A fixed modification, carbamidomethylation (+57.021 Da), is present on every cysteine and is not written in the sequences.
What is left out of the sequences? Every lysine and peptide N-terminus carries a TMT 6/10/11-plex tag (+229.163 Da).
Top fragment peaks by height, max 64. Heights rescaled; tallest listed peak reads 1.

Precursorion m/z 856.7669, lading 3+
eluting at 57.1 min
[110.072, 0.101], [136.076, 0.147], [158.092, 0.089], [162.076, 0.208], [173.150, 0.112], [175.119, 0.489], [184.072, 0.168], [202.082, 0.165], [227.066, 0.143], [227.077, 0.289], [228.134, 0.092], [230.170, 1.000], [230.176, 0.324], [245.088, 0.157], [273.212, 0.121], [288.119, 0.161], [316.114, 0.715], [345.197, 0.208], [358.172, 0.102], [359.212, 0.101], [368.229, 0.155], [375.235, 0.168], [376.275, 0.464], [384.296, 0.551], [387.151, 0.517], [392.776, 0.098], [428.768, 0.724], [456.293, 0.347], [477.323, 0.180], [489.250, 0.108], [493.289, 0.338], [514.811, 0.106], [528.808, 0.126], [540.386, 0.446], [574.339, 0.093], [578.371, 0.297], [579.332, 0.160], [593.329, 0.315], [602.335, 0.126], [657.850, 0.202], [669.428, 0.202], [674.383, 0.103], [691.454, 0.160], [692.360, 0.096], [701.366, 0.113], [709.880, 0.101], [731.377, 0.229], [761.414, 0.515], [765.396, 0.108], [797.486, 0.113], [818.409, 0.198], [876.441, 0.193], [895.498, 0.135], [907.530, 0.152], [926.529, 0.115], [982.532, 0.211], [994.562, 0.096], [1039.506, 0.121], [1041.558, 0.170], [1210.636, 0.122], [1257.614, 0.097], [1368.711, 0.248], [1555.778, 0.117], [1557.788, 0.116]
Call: KGPDEAEESQYDSGIESLR (confident, 99%)
Modifications: only the fixed ones
Molecular formula: C103[13C]8H176N26[15N]2O41
Mass error: +1.2 ppm
Explained intensity: 39%
Bonds covered: 12 of 18
From protein: NF-kappa-B inhibitor epsilon (NFKBIE, O00221)
Location: 145-163
Species: Homo sapiens
Stretches of unproven order: K1-D4, G14-E16, S17-L18
Explained peaks:
[110.072, 0.101] = n/a, [136.076, 0.147] = immonium Y, [158.092, 0.089] = y1-NH3, [162.076, 0.208] = n/a, [173.150, 0.112] = n/a, [175.119, 0.489] = y1, [184.072, 0.168] = n/a, [202.082, 0.165] = n/a, [227.066, 0.143] = n/a, [227.077, 0.289] = n/a, [228.134, 0.092] = n/a, [230.170, 1.000] = intact tag, [230.176, 0.324] = n/a, [245.088, 0.157] = n/a, [273.212, 0.121] = n/a, [288.119, 0.161] = n/a, [316.114, 0.715] = DEA internal, [345.197, 0.208] = n/a, [358.172, 0.102] = n/a, [359.212, 0.101] = n/a, [368.229, 0.155] = n/a, [375.235, 0.168] = y3, [376.275, 0.464] = n/a, [384.296, 0.551] = n/a, [387.151, 0.517] = n/a, [392.776, 0.098] = n/a, [428.768, 0.724] = b4++, [456.293, 0.347] = n/a, [477.323, 0.180] = n/a, [489.250, 0.108] = n/a, [493.289, 0.338] = b5++, [514.811, 0.106] = n/a, [528.808, 0.126] = b6++, [540.386, 0.446] = n/a, [574.339, 0.093] = n/a, [578.371, 0.297] = n/a, [579.332, 0.160] = n/a, [593.329, 0.315] = b7++, [602.335, 0.126] = n/a, [657.850, 0.202] = b8++, [669.428, 0.202] = n/a, [674.383, 0.103] = y6, [691.454, 0.160] = n/a, [692.360, 0.096] = b9-H2O++, [701.366, 0.113] = b9++, [709.880, 0.101] = n/a, [731.377, 0.229] = n/a, [761.414, 0.515] = y7, [765.396, 0.108] = b10++, [797.486, 0.113] = n/a, [818.409, 0.198] = n/a, [876.441, 0.193] = y8, [895.498, 0.135] = n/a, [907.530, 0.152] = n/a, [926.529, 0.115] = n/a, [982.532, 0.211] = n/a, [994.562, 0.096] = n/a, [1039.506, 0.121] = y9, [1041.558, 0.170] = n/a, [1210.636, 0.122] = n/a, [1257.614, 0.097] = n/a, [1368.711, 0.248] = n/a, [1555.778, 0.117] = n/a, [1557.788, 0.116] = n/a

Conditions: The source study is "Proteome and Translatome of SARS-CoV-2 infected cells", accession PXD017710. This one is from Homo sapiens. Recorded for this sample: run type: fraction series; material: cells; fraction: 1. The sample was digested using trypsin. The mass spectrometer used was Q Exactive HF, with HCD as the fragmentation method.